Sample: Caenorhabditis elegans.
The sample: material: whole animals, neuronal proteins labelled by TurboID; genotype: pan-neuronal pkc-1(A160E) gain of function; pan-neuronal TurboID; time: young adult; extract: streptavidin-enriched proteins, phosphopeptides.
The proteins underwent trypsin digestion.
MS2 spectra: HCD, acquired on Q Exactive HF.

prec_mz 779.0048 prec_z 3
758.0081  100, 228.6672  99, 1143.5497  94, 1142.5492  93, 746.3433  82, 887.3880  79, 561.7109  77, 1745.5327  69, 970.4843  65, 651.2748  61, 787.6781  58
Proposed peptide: RM(+15.99)T(+79.97)IEEEHAGDYFKQEQK
Assignment confidence: 0.60
Neutral mass: 2333.993 Da
Peaks accounted for: 1143.5497 [y9 M+1]; 1142.5492 [y9]; 746.3433 [parent-H3PO4+++]; 887.3880 [b7-H3PO4]; 561.7109 [b8++]; 970.4843 [y7]